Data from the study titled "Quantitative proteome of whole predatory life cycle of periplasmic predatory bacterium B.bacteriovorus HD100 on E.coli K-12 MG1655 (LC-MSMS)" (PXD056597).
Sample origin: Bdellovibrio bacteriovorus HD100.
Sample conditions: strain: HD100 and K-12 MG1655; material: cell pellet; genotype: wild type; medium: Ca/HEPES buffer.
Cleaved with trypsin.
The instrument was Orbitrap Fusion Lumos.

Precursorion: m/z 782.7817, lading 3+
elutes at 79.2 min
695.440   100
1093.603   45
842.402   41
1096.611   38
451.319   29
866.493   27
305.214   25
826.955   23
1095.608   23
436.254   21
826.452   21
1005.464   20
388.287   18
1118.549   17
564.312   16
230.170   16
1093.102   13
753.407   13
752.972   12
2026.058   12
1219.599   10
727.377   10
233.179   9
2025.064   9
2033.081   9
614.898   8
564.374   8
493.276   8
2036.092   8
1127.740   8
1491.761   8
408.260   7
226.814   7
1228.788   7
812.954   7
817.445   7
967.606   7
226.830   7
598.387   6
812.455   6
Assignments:
ion	m/z
cleaved tag	305.21
a1	408.26
b1	436.25
y1	451.32
b2	493.28
b3	564.31
y4^2	564.37
y2	598.39
y5^2	614.90
y3	695.44
b4	727.38
y7^2	752.97
b9-18^2	817.45
b9^2	826.45
b9^2 13C	826.96
b5	842.40
b6	1005.46
b7	1118.55
y4	1127.74
b8	1219.60
y5	1228.79
Likeliest peptide: [+304.2071]-MGAYDYLTK[+304.2071]PFK[+304.2071] - 0.99
Modifications: a TMTpro tag on the N-terminus, a TMTpro tag on K9 and a TMTpro tag on K12
Molecular formula: C92[13C]21H175N17[15N]6O27S
Calculated mass: 2345.3275 Da
Precursor mass error: -1.8 ppm
Matched intensity: 59%
Protein's organism: Bdellovibrio bacteriovorus
Neutral mass: 2345.323 Da
Order taken from the database: none